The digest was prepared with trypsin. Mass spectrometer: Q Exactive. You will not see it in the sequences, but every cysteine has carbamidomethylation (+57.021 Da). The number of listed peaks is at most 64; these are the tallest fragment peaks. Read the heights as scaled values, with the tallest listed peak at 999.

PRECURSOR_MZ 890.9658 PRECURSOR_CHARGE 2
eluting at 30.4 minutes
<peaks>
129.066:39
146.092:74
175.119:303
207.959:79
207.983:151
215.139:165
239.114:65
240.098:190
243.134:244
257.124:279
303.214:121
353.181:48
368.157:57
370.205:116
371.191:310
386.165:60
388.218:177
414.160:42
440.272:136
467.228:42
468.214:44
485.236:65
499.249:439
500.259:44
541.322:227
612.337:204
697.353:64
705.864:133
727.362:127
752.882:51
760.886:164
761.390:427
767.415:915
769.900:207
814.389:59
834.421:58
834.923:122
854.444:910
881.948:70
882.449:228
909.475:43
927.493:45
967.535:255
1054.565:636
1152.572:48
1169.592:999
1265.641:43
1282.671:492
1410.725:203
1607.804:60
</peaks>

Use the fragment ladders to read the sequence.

A neutral mass of 1779.917 Da follows from the precursor at m/z 890.9658 with charge 2+.

y ions in order from the C-terminus, measured from water plus a proton (19.018):
y1 175.119: +156.101 = R
y2 303.214: +128.095 = K
y3 440.272: +137.058 = H
y4 541.322: +101.050 = T
y6 767.415: +226.093 = possibly E + P (order not shown)
y7 854.444: +87.029 = S
y8 967.535: +113.091 = L/I
y9 1054.565: +87.030 = S
y10 1169.592: +115.027 = D
y11 1282.671: +113.079 = L/I
y12 1410.725: +128.054 = Q
Mass difference, last y ion to MH+: 370.20 = a gap, left open

For the b series, read from the N-terminus and start from a proton (1.007):
b2 243.134: +242.127 = possibly E + L/I, or K + N (order not shown)
b3 371.191: +128.057 = Q
b4 499.249: +128.058 = Q
b5 612.337: +113.088 = L/I
b6 727.362: +115.025 = D
b7 814.389: +87.027 = S
b8 927.493: +113.104 = L/I

These singly charged ions give only part of the sequence: <242.127>QQLDSLS<226.093>THKR. L stands for leucine or isoleucine, which have the same mass.

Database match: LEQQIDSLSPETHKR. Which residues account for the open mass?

242.127: LE, 242.127 by calculation
226.093: PE, 226.095 by calculation
The peptide's calculated mass is 1779.912 Da.

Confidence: 0.99
Fragment annotation: 175.119: y1; 215.139: a2; 239.114: internal-TH; 243.134: b2; 257.124: internal-QQ; 303.214: y2; 353.181: b3-H2O; 368.157: internal-ETH; 370.205: internal-QQI; 371.191: b3; 386.165: internal-EQQ; 440.272: y3; 485.236: internal-QQID; 499.249: b4; 541.322: y4; 612.337: b5; 697.353: y12-NH3++; 705.864: y12++; 727.362: b6; 760.886: y13-H2O++; 761.390: y13-NH3++; 767.415: y6; 769.900: y13++; 814.389: b7; 834.421: y14++; 854.444: y7; 881.948: prec-H2O++; 882.449: prec-NH3++; 909.475: b8-H2O; 927.493: b8; 967.535: y8; 1054.565: y9; 1152.572: y10-NH3; 1169.592: y10; 1265.641: y11-NH3; 1282.671: y11; 1410.725: y12